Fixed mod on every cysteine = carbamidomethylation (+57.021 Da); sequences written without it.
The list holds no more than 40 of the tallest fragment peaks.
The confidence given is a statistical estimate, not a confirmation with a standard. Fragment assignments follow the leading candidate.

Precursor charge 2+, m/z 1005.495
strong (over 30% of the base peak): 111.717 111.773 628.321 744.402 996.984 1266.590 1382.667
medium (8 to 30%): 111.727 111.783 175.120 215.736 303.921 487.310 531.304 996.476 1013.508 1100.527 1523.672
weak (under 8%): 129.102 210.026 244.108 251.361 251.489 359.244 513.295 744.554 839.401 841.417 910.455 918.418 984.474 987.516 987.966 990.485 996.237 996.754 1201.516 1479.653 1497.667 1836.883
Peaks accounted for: 175.120: y1 +R; 359.244: y3 +AI; 744.402: y7; 1013.508: y10 +PGD; 1100.527: y11 +S; 1382.667: y14 +PNA; 244.108: b2 +GW; 513.295: b4 +LR; 628.321: b5 +D; 910.455: b8 +PNA; 1266.590: b12; 1523.672: b15 +AGE; 841.417: y8-H2O; 996.984: prec-NH3++
Best candidate: GWLRDPNASPGDAGEQAIR
Conf.: 99%
Elemental formula: C85H132N28O29
Calculated monoisotopic mass: 2008.9715 Da
Matched intensity: 60%
Bond coverage: 9 of 18
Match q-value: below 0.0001
Organism: Mus musculus
Neutral mass: 2008.975 Da
Order not fixed by the main ion series: G1-W2, L3-R4, P6-A8, P10-D12, A13-E15, A17-I18

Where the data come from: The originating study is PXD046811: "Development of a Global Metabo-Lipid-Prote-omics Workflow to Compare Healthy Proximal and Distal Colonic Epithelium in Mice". The sample was obtained from Mus musculus. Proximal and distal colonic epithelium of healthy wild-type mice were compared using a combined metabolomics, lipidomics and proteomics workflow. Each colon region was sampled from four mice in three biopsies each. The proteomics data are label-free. Conditions of this sample: genotype: wild type; health: healthy. Protease for the digest: trypsin. Spectra from Q Exactive HF-X, fragmentation method HCD.